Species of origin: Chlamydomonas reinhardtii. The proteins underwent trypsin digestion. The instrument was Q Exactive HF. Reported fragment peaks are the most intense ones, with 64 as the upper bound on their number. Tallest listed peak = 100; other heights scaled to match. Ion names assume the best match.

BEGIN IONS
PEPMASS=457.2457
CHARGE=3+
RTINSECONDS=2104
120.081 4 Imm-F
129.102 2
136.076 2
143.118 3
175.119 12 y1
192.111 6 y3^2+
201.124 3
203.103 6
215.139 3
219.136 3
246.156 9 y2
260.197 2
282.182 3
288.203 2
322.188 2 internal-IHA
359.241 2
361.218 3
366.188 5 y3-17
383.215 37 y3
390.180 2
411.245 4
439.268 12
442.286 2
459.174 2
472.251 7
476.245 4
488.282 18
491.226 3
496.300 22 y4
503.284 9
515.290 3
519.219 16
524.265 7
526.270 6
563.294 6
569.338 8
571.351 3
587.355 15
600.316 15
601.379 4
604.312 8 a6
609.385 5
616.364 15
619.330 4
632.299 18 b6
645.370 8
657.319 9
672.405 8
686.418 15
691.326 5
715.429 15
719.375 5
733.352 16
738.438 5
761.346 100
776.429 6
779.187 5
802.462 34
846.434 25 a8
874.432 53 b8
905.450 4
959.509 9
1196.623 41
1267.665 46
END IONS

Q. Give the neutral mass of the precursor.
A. A neutral mass of 1368.715 Da follows from (m/z − 1.00728) × 3.

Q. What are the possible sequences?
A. FPKDSGLEIHAR
Match probability: 0.95

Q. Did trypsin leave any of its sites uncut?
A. 1 left uncut: after K3.